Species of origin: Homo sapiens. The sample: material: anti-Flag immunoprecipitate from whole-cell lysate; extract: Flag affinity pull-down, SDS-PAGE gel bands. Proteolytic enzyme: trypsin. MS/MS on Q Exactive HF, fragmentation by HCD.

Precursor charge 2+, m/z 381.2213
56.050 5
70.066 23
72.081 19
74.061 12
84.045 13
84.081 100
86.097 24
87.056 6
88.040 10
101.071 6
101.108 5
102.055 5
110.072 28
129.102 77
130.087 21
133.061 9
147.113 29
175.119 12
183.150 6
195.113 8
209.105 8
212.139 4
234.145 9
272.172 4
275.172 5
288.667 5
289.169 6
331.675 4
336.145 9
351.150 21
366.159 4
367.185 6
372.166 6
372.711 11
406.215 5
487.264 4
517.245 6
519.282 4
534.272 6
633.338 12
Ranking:
* KVQMGAK | very high, 99%
Calculated mass: 760.4265 Da
Mass error: +2.0 ppm
Cleavages seen: 5 of 6
Source protein: DNA-directed RNA polymerase, mitochondrial (POLRMT, O00411)
What each peak is:
- 72.08: immonium V
- 84.05: immonium Q-NH3
- 84.08: immonium K-NH3
- 101.07: immonium Q
- 101.11: a1
- 129.10: y1-H2O
- 130.09: y1-NH3
- 147.11: y1
- 275.17: y3
- 372.71: precursor-NH3++
- 406.22: y4
- 487.26: b4
- 517.25: y5-NH3
- 534.27: y5
- 633.34: y6